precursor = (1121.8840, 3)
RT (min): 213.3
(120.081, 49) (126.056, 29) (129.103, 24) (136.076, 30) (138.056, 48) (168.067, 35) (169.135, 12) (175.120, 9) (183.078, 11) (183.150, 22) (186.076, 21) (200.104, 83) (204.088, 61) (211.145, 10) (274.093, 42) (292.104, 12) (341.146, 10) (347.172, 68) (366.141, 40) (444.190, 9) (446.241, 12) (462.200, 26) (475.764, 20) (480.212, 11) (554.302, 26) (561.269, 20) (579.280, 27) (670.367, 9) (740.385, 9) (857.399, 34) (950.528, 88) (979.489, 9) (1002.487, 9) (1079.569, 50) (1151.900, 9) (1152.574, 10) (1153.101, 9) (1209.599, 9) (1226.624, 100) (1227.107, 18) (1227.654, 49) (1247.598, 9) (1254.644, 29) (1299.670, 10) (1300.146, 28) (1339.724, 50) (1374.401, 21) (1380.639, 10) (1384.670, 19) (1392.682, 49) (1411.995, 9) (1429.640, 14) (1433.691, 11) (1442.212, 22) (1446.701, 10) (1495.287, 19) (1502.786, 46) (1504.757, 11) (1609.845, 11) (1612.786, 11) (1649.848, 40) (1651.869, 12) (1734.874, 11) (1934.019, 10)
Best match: TGSSFVGEFFNQQGNIFYLFEPLWHIER selected as M+1
Match probability: 0.90
Intensity explained: 47%
Protein match: Carbohydrate sulfotransferase 3 (CHST3, Q7LGC8)
Species: Homo sapiens
Peak annotations: 120.081 -> imm(F), 136.076 -> imm(Y), 175.120 -> y1, 183.150 -> internal-PL-CO, 211.145 -> internal-PL, 462.200 -> b5-H2O, 475.764 -> y7^2, 480.212 -> b5, 554.302 -> y4, 561.269 -> b6-H2O, 579.280 -> b6, 670.367 -> y10^2, 740.385 -> y5, 950.528 -> y7, 1079.569 -> y8, 1152.574 -> y18^2, 1209.599 -> y9-NH3, 1226.624 -> y9, 1299.670 -> y20^2, 1339.724 -> y10, 1392.682 -> y22^2, 1429.640 -> b13, 1433.691 -> y23-NH3^2, 1442.212 -> y23^2, 1502.786 -> y11, 1649.848 -> y12, 1934.019 -> y15

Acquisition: Organism: Homo sapiens. Sample conditions: strain: MDA-MB-231 parental; material: conditioned medium (secretome); treatment: hypoxia (1% oxygen); time: 24 h; medium: serum-free DMEM; method: label-free. The digesting enzyme was trypsin. Peptide fragmentation: HCD.